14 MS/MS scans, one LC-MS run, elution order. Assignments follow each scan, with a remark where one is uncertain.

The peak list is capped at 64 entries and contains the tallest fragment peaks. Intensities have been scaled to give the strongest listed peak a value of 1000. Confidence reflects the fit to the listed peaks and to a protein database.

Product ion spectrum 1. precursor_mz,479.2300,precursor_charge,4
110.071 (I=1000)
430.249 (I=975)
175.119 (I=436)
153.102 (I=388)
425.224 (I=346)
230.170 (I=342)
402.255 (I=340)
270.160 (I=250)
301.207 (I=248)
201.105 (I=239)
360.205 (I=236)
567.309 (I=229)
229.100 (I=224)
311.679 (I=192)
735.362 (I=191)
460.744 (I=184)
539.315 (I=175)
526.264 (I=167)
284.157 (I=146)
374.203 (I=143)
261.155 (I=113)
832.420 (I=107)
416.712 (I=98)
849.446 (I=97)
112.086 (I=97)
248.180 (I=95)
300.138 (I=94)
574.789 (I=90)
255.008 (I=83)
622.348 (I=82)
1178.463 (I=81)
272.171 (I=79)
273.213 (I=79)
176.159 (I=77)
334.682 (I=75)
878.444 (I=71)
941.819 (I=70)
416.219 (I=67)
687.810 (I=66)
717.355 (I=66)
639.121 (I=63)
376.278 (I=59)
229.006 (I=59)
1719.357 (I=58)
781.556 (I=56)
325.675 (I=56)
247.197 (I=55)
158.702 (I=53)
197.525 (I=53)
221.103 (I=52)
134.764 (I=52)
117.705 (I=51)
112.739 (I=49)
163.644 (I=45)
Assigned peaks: {"175.119": "y1", "301.207": "b1", "430.249": "b2", "567.309": "b3", "284.157": "b3^2+", "334.682": "b4^2+", "849.446": "y8-H3PO4", "425.224": "y8-H3PO4^2+", "460.744": "y9-H3PO4^2+", "526.264": "y10-H3PO4^2+", "574.789": "y11-H3PO4^2+", "325.675": "b4-H2O^2+", "374.203": "b5-H2O^2+", "878.444": "b6-H2O", "273.213": "a1", "402.255": "a2", "539.315": "a3", "201.105": "internal-PM-CO", "229.100": "internal-PM", "300.138": "internal-PMA", "110.071": "imm(H)", "112.086": "imm(R-NH3)", "230.170": "cleaved tag"}
Likeliest peptide: [TMT6plex]-AEHTPMAPGGS[Phospho]THRR - 0.60; or [TMT6plex]-AEHTPMAPGGST[Phospho]HRR - 0.40

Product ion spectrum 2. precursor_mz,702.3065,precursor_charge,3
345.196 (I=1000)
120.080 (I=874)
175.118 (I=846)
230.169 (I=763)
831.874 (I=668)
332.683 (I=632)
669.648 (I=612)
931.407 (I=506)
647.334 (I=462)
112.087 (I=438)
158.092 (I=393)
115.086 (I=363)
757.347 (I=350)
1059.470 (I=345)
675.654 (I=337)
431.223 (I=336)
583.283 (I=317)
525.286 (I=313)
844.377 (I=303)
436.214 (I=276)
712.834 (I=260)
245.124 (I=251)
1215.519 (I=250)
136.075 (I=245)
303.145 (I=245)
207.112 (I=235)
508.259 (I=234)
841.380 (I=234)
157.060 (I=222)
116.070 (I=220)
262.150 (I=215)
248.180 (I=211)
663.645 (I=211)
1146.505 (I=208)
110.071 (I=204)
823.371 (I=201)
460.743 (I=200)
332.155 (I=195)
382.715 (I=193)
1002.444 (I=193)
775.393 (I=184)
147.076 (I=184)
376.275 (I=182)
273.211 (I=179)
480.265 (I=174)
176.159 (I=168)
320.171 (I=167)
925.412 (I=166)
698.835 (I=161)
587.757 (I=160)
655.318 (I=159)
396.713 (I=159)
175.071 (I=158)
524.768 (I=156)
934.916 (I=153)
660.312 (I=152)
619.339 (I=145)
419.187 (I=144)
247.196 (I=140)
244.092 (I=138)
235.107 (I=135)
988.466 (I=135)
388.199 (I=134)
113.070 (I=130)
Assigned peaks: {"175.118": "y1", "262.150": "y2", "436.214": "y4", "583.283": "y5", "757.347": "y7", "844.377": "y8", "931.407": "y9", "1002.444": "y10", "1059.470": "y11", "1146.505": "y12", "345.196": "b1", "508.259": "b2", "332.683": "b3^2+", "396.713": "b4^2+", "587.757": "b8^2+", "158.092": "y1-NH3", "245.124": "y2-NH3", "332.155": "y3-NH3", "419.187": "y4-NH3", "1215.519": "y13-H3PO4", "831.874": "y16-H3PO4^2+", "647.334": "b3-NH3", "775.393": "b4-NH3", "388.199": "b4-NH3^2+", "431.223": "b5-H3PO4^2+", "712.834": "b12-H3PO4^2+", "480.265": "a2", "669.648": "p-H3PO4^3+", "147.076": "internal-SS-CO", "157.060": "internal-SS-H2O", "175.071": "internal-SS", "207.112": "internal-SF-CO", "235.107": "internal-SF", "320.171": "internal-YR", "112.087": "imm(R-NH3)", "120.080": "imm(F)", "136.075": "imm(Y)", "230.169": "cleaved tag"}
Likeliest peptide: [TMT6plex]-DYRQS[Phospho]SGASSSSFSSSR - 0.98

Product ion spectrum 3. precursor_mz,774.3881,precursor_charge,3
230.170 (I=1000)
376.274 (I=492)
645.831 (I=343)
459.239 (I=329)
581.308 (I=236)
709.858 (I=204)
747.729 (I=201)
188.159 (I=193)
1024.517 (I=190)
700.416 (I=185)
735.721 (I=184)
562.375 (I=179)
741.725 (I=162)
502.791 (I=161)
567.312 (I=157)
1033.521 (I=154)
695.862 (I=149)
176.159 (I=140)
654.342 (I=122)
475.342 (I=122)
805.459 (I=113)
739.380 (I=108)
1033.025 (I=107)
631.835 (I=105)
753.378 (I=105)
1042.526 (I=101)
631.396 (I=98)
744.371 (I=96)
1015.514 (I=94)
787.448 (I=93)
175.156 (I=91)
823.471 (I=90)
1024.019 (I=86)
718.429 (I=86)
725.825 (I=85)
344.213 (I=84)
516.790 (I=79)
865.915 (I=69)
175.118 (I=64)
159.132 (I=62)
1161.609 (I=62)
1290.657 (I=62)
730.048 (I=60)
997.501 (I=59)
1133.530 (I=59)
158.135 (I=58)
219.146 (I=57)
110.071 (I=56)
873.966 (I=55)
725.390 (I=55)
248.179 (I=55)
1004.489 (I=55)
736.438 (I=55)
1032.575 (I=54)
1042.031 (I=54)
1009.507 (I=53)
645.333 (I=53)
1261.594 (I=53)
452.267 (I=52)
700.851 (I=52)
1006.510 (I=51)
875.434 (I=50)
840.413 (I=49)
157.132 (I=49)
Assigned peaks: {"376.274": "y1", "475.342": "y2", "562.375": "y3", "736.438": "y5", "344.213": "b1", "459.239": "b2", "452.267": "b4^2+", "1032.575": "b5", "516.790": "b5^2+", "1161.609": "b6", "581.308": "b6^2+", "1290.657": "b7", "645.831": "b7^2+", "709.858": "b8^2+", "631.396": "y4-H2O", "718.429": "y5-H2O", "805.459": "y6-H3PO4", "700.851": "b8-H2O^2+", "744.371": "b9-H3PO4^2+", "741.725": "p-H3PO4^3+", "230.170": "cleaved tag"}
Likeliest peptide: [TMT6plex]-NDK[TMT6plex]SEEEQS[Phospho]SSSVK[TMT6plex] - 0.50; or [TMT6plex]-NDK[TMT6plex]SEEEQSSS[Phospho]SVK[TMT6plex] - 0.40

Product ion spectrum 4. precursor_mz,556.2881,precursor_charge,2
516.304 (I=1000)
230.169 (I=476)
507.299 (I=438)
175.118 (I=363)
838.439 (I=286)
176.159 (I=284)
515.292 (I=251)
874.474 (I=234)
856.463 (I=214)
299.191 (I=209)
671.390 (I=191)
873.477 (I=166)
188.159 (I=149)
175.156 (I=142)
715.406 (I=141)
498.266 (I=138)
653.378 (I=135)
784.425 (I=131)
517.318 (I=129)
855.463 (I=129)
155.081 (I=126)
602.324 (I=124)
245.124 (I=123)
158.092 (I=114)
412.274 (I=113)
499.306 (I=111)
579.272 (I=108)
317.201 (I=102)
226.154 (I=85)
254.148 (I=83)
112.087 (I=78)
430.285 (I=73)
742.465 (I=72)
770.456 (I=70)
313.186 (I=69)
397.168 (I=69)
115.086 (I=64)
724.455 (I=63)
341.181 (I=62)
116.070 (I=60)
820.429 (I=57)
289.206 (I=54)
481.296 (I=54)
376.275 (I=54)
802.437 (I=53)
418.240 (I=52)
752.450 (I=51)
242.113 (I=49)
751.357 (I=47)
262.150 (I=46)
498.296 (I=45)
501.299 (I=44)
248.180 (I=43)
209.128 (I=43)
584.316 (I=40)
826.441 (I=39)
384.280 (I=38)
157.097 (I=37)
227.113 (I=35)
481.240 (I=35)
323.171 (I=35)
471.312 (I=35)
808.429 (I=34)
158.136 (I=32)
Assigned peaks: {"175.118": "y1", "262.150": "y2", "418.240": "y4", "515.292": "y5", "602.324": "y6", "715.406": "y7", "397.168": "b1", "751.357": "b5", "158.092": "y1-NH3", "245.124": "y2-NH3", "498.266": "y5-NH3", "584.316": "y6-H2O", "412.274": "b2-H3PO4", "499.306": "b3-H3PO4", "579.272": "b3-H2O", "653.378": "b5-H3PO4", "752.450": "b6-H3PO4", "507.299": "p-H3PO4^2+", "242.113": "internal-SPG", "254.148": "internal-PGV", "341.181": "internal-SPGV", "112.087": "imm(R-NH3)", "230.169": "cleaved tag"}
Likeliest peptide: [TMT6plex]-S[Phospho]LSPGVSR - 0.98

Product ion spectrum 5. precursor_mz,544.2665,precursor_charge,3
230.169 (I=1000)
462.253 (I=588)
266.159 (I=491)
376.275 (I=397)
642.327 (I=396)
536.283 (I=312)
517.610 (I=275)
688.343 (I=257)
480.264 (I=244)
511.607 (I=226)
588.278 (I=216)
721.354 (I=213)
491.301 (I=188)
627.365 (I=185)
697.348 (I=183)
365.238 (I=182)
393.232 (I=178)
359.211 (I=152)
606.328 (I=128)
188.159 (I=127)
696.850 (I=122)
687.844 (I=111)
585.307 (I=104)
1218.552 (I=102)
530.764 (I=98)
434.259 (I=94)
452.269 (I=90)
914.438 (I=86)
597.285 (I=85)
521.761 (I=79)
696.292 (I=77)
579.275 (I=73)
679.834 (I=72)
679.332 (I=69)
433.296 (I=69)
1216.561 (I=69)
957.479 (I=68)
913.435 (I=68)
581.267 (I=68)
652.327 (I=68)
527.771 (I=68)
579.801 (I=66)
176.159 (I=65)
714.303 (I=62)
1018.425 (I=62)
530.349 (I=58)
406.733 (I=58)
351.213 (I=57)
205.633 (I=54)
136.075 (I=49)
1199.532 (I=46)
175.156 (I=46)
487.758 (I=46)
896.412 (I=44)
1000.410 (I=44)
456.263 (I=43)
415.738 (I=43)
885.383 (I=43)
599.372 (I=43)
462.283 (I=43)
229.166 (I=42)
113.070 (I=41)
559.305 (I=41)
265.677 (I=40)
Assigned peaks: {"376.275": "y1", "491.301": "y2", "606.328": "y3", "721.354": "y4", "487.758": "y6^2+", "536.283": "y7^2+", "393.232": "b1", "957.479": "y6-NH3", "527.771": "y7-NH3^2+", "462.253": "b2-H3PO4", "559.305": "b3-H3PO4", "406.733": "b5-H3PO4^2+", "521.761": "b7-H3PO4^2+", "579.275": "b8-H3PO4^2+", "365.238": "a1", "511.607": "p-H3PO4^3+", "351.213": "internal-PPR", "581.267": "internal-PPRDD", "696.292": "internal-PPRDDD", "136.075": "imm(Y)", "230.169": "cleaved tag"}
Likeliest peptide: [TMT6plex]-YS[Phospho]PPRDDDK[TMT6plex] - 0.99

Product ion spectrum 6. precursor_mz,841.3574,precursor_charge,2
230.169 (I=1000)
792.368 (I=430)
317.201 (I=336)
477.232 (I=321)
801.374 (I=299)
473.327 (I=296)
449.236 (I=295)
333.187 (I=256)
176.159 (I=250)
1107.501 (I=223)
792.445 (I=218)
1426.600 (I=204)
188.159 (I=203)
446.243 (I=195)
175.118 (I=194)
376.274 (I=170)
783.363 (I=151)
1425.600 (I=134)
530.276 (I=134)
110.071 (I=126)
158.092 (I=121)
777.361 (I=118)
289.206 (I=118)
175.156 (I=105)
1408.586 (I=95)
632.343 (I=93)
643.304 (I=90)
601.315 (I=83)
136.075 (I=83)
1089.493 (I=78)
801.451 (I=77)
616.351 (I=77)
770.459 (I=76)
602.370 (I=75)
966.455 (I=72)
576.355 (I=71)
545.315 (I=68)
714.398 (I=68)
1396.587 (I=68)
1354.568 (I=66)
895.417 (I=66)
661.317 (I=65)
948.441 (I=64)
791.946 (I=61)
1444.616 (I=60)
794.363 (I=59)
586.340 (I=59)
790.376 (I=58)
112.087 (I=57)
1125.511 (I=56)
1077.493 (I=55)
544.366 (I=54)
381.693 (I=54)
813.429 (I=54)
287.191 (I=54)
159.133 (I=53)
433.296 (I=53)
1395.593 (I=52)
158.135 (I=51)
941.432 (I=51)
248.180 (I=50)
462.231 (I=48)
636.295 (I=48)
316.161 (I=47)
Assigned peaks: {"175.118": "y1", "333.187": "y3", "462.231": "y4", "636.295": "y6", "794.363": "y8", "941.432": "y9", "317.201": "b1", "477.232": "b2", "158.092": "y1-NH3", "316.161": "y3-NH3", "1107.501": "y11-H3PO4", "643.304": "b4-H3PO4", "790.376": "b5-H3PO4", "948.441": "b7-H3PO4", "289.206": "a1", "449.236": "a2", "792.368": "p-H3PO4^2+", "112.087": "imm(R-NH3)", "230.169": "cleaved tag"}
Likeliest peptide: [TMT6plex]-SC[Carbamidomethyl]PS[Phospho]FSASSEGTR - 0.85; or [TMT6plex]-SC[Carbamidomethyl]PSFSASS[Phospho]EGTR - 0.05

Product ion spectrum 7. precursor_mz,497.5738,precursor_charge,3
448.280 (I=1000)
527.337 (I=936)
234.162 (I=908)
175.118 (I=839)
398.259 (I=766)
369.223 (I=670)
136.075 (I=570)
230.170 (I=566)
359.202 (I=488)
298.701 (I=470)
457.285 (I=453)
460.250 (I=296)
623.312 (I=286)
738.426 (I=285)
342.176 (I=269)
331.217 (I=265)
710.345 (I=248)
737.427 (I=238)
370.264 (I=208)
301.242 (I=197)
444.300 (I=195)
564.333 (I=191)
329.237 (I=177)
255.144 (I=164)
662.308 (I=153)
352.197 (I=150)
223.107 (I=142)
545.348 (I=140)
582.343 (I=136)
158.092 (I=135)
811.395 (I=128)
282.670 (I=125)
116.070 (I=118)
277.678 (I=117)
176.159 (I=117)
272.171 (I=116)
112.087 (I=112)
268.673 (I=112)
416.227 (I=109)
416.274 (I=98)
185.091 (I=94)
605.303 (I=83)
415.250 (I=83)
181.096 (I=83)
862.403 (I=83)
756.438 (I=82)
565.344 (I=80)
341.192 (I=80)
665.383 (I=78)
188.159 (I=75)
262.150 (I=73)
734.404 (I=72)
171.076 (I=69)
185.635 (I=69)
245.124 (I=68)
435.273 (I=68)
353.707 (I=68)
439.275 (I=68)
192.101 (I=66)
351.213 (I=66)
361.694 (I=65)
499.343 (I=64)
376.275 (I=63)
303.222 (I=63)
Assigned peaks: {"175.118": "y1", "262.150": "y2", "359.202": "y3", "460.250": "y4", "623.312": "y5", "710.345": "y6", "811.395": "y7", "329.237": "b1", "158.092": "y1-NH3", "245.124": "y2-NH3", "341.192": "y3-H2O", "342.176": "y3-NH3", "605.303": "y5-H2O", "398.259": "b2-H3PO4", "582.343": "b4-H3PO4", "662.308": "b4-H2O", "301.242": "a1", "112.087": "imm(R-NH3)", "136.075": "imm(Y)", "230.170": "cleaved tag"}
Likeliest peptide: [TMT6plex]-VS[Phospho]PSTSYTPSR - 0.90; or [TMT6plex]-VSPS[Phospho]TSYTPSR - 0.05

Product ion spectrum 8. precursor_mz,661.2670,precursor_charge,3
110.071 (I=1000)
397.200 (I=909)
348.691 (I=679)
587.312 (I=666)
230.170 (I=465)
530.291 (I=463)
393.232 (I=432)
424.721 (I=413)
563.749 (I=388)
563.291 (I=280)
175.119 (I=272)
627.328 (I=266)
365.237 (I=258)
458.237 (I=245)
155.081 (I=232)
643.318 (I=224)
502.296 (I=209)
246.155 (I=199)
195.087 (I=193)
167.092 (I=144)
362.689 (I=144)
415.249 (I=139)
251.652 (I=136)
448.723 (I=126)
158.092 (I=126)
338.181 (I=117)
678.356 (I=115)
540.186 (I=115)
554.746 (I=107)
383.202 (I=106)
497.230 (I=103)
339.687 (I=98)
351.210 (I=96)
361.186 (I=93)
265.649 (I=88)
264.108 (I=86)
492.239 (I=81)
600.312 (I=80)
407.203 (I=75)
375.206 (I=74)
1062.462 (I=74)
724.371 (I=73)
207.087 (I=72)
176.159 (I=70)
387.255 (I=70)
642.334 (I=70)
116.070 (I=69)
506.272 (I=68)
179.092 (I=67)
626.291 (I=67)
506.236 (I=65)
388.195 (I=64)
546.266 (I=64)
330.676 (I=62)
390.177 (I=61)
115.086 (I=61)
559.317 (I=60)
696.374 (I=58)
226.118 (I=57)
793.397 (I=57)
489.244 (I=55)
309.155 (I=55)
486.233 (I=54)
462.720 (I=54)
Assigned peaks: {"175.119": "y1", "338.181": "y2", "393.232": "b1", "530.291": "b2", "265.649": "b2^2+", "587.312": "b3", "724.371": "b4", "362.689": "b4^2+", "158.092": "y1-NH3", "407.203": "y3-H3PO4", "506.272": "y4-H3PO4", "563.291": "y5-H3PO4", "330.676": "y6-H3PO4^2+", "497.230": "y9-H3PO4^2+", "793.397": "b5-H3PO4", "397.200": "b5-H3PO4^2+", "462.720": "b6-H3PO4^2+", "506.236": "b7-H3PO4^2+", "563.749": "b8-H3PO4^2+", "365.237": "a1", "502.296": "a2", "559.317": "a3", "696.374": "a4", "155.081": "internal-PG", "167.092": "internal-HG-CO", "195.087": "internal-HG", "110.071": "imm(H)", "230.170": "cleaved tag"}
Likeliest peptide: [TMT6plex]-YHGHS[Phospho]MSDPGVS[Phospho]YR - 0.98

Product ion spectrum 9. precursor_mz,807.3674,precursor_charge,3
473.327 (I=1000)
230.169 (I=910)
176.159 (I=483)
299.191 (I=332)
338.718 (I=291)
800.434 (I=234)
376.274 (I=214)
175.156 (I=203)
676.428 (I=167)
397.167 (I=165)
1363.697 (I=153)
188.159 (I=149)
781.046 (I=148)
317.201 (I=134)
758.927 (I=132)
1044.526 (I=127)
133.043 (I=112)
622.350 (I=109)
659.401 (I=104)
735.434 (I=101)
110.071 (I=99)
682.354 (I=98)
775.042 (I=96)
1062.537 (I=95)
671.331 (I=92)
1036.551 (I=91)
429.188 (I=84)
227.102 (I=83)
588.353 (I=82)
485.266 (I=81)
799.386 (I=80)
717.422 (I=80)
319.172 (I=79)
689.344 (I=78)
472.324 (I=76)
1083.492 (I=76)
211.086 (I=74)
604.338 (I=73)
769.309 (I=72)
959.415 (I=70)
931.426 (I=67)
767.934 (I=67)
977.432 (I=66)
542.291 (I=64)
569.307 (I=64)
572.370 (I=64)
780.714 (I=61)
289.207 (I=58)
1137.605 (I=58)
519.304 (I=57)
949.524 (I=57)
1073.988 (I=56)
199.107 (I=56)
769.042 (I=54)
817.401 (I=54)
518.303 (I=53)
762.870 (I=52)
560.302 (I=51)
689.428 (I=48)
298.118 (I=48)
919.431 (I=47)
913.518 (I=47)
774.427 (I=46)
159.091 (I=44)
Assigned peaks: {"376.274": "y1", "676.428": "y4", "338.718": "y4^2+", "949.524": "y7", "1036.551": "y8", "1137.605": "y9", "569.307": "y9^2+", "1363.697": "y11", "682.354": "y11^2+", "919.431": "y15^2+", "397.167": "b1", "769.309": "b4", "572.370": "y3-NH3", "659.401": "y4-NH3", "774.427": "y5-NH3", "560.302": "y9-H2O^2+", "485.266": "b2-H3PO4", "542.291": "b3-H3PO4", "671.331": "b4-H3PO4", "799.386": "b5-H3PO4", "959.415": "b6-H3PO4", "133.043": "imm(C(cam))", "159.091": "imm(W)", "230.169": "cleaved tag"}
Likeliest peptide: [TMT6plex]-S[Phospho]WGEQC[Carbamidomethyl]PETSGTDSGRK[TMT6plex] - 0.99

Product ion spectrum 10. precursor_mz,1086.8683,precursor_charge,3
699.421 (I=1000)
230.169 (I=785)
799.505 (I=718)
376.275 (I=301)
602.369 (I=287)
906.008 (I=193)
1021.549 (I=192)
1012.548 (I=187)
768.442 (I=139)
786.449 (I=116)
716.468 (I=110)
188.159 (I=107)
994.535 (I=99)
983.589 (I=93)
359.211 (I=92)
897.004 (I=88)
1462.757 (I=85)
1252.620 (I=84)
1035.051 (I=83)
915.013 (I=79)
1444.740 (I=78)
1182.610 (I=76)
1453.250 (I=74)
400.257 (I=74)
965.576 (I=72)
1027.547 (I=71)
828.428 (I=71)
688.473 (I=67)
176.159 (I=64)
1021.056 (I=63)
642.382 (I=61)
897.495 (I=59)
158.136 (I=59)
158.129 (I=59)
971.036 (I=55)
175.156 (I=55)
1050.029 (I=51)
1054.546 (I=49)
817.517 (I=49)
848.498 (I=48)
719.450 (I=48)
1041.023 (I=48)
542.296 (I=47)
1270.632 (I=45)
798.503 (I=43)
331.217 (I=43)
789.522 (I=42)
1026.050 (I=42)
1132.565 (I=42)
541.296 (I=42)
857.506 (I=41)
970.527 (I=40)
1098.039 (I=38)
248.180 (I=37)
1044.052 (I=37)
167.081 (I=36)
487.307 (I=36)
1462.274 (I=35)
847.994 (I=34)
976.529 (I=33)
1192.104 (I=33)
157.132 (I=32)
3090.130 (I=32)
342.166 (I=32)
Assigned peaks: {"376.275": "y1", "602.369": "y3", "699.421": "y4", "359.211": "b1", "716.468": "b2", "817.517": "b3", "768.442": "b7^2+", "1132.565": "b13^2+", "487.307": "y2-H2O", "994.535": "y7-H3PO4", "1252.620": "y9-H3PO4", "799.505": "b3-H2O", "400.257": "b3-H2O^2+", "983.589": "b5-H3PO4", "719.450": "b7-H3PO4^2+", "848.498": "b9-H3PO4^2+", "906.008": "b10-H3PO4^2+", "970.527": "b11-H3PO4^2+", "1035.051": "b12-H3PO4^2+", "331.217": "a1", "688.473": "a2", "789.522": "a3", "828.428": "internal-PK[TMT6plex]EED", "230.169": "cleaved tag", "971.036": "b11-H3PO4^2+ 13C"}
Likeliest peptide: [TMT6plex]-EK[TMT6plex]TPS[Phospho]PK[TMT6plex]EEDEEPES[Phospho]PPEK[TMT6plex] - 0.95

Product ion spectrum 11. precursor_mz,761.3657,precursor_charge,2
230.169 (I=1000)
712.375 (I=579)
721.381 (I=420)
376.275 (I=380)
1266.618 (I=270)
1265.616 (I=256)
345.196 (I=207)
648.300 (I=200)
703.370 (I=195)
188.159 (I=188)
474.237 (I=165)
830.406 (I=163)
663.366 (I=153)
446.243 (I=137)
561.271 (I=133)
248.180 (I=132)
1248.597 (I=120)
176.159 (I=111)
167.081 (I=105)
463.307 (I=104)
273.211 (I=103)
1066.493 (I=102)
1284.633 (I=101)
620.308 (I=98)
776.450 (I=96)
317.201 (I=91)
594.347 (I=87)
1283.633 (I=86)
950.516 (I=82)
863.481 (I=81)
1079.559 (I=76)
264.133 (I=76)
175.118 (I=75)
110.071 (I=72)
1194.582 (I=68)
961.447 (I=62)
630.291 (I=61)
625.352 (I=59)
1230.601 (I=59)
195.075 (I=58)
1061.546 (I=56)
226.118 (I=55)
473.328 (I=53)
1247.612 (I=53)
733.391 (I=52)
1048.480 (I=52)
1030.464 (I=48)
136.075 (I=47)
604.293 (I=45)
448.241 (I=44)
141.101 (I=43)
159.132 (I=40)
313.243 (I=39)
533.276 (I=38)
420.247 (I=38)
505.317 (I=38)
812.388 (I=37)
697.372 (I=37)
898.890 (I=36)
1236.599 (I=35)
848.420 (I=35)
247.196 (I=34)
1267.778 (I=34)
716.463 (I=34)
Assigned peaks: {"376.275": "y1", "463.307": "y2", "594.347": "y3", "345.196": "b1", "474.237": "b2", "561.271": "b3", "648.300": "b4", "663.366": "y4-H3PO4", "776.450": "y5-H3PO4", "863.481": "y6-H3PO4", "950.516": "y7-H3PO4", "1079.559": "y8-H3PO4", "630.291": "b4-H2O", "830.406": "b6-H3PO4", "317.201": "a1", "446.243": "a2", "533.276": "a3", "620.308": "a4", "712.375": "p-H3PO4^2+", "230.169": "cleaved tag"}
Likeliest peptide: [TMT6plex]-DESSLS[Phospho]MSK[TMT6plex] - 0.99

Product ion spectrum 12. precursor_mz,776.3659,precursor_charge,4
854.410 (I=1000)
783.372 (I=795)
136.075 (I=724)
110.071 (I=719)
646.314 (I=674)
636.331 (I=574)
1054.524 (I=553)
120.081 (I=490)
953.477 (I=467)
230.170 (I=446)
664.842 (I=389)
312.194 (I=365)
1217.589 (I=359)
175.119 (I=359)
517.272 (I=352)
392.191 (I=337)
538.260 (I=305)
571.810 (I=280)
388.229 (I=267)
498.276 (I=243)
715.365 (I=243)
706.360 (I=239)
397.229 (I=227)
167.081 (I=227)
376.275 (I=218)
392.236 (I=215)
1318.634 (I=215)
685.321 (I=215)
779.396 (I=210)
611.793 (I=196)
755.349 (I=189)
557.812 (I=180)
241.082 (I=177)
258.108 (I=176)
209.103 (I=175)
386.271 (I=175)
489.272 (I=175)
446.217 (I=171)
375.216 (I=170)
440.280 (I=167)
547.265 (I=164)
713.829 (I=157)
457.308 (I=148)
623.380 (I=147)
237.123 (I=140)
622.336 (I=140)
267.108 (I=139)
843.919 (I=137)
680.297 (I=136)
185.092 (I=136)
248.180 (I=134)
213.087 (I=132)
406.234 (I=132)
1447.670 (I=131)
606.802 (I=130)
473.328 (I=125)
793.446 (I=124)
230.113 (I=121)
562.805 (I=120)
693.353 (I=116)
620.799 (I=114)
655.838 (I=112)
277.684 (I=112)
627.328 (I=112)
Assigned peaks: {"175.119": "y1", "388.229": "y3", "517.272": "y4", "646.314": "y5", "783.372": "y6", "392.191": "y6^2+", "854.410": "y7", "953.477": "y8", "1054.524": "y9", "1217.589": "y10", "1318.634": "y11", "1447.670": "y12", "386.271": "b1", "457.308": "b2", "277.684": "b3^2+", "547.265": "b8^2+", "620.799": "b9^2+", "685.321": "b10^2+", "713.829": "b11^2+", "440.280": "b2-NH3", "623.380": "b4-H3PO4", "312.194": "b4-H3PO4^2+", "406.234": "b6-H3PO4^2+", "446.217": "b6-H2O^2+", "498.276": "b8-H3PO4^2+", "538.260": "b8-H2O^2+", "571.810": "b9-H3PO4^2+", "611.793": "b9-H2O^2+", "636.331": "b10-H3PO4^2+", "664.842": "b11-H3PO4^2+", "715.365": "b12-H3PO4^2+", "755.349": "b12-H2O^2+", "779.396": "b13-H3PO4^2+", "843.919": "b14-H3PO4^2+", "167.081": "internal-SP-H2O", "185.092": "internal-SP", "209.103": "internal-AH", "230.113": "internal-TQ", "258.108": "internal-QE", "267.108": "internal-HE", "110.071": "imm(H)", "120.081": "imm(F)", "136.075": "imm(Y)", "230.170": "cleaved tag"}
Likeliest peptide: [TMT6plex]-RAPS[Phospho]TSPSFEGTQETYTVAHEENVR - 0.80; or [TMT6plex]-RAPSTS[Phospho]PSFEGTQETYTVAHEENVR - 0.15

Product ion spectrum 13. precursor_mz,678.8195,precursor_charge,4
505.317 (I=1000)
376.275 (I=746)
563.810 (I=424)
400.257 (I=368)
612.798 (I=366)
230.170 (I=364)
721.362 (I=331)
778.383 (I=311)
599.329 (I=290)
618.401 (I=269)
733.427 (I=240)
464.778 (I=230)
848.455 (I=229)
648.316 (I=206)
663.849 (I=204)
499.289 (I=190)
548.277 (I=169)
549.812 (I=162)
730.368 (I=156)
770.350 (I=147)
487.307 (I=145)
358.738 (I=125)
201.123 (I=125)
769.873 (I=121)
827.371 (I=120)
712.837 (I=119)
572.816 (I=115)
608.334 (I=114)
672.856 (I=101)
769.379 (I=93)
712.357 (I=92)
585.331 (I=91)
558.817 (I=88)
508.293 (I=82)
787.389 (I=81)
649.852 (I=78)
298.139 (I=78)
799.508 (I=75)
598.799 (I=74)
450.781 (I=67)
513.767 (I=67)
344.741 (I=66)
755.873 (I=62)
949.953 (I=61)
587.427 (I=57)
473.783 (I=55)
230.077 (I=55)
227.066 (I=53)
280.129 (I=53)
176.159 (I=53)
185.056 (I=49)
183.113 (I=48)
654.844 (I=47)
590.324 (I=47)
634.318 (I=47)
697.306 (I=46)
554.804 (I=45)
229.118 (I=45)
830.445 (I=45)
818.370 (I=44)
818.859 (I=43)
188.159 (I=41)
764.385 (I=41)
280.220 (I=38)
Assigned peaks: {"376.275": "y1", "505.317": "y2", "618.401": "y3", "733.427": "y4", "848.455": "y5", "587.427": "b1", "358.738": "b2^2+", "513.767": "b4^2+", "697.306": "b7^2+", "487.307": "y2-H2O", "830.445": "y5-H2O", "799.508": "b3-H3PO4", "400.257": "b3-H3PO4^2+", "464.778": "b4-H3PO4^2+", "548.277": "b5-H3PO4^2+", "612.798": "b6-H3PO4^2+", "648.316": "b7-H3PO4^2+", "712.837": "b8-H3PO4^2+", "770.350": "b9-H3PO4^2+", "827.371": "b10-H3PO4^2+", "201.123": "internal-LD-CO", "229.118": "internal-LD", "230.077": "internal-DN", "230.170": "cleaved tag"}
Likeliest peptide: [TMT6plex]-K[TMT6plex]ET[Phospho]ES[Phospho]EAEDNLDDLEK[TMT6plex] - 0.99

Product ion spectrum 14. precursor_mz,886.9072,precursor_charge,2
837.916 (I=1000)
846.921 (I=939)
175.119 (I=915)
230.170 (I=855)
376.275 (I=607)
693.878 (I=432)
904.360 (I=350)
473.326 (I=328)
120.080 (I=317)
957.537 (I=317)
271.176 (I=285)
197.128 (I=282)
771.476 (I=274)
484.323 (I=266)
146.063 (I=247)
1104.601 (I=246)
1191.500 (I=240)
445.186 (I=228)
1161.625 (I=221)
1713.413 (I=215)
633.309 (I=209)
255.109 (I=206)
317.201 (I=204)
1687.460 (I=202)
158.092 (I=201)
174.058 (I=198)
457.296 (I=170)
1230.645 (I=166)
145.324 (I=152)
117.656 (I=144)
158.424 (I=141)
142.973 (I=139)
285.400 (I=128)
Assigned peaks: {"175.119": "y1", "484.323": "y4", "771.476": "y7", "957.537": "y9", "1104.601": "y10", "1161.625": "y11", "174.058": "b1", "445.186": "b3", "158.092": "y1-NH3", "271.176": "y2-NH3", "1230.645": "y12-H3PO4", "693.878": "y13-H3PO4^2+", "904.360": "b8-H3PO4", "1191.500": "b11-H3PO4", "146.063": "a1", "837.916": "p-H3PO4^2+", "197.128": "internal-PV", "120.080": "imm(F)"}
Likeliest peptide: [Acetyl]-MDRS[Phospho]GFGEISSPVIR - 0.99

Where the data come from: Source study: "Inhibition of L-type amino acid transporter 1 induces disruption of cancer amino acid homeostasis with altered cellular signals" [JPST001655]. Sample: Homo sapiens. Recorded for this sample: material: biliary tract cancer cells; strain: KKU-055; time: 30 min; extract: Fe(III)-IMAC phosphopeptide enrichment. Digest: trypsin. Instrument used: Q Exactive.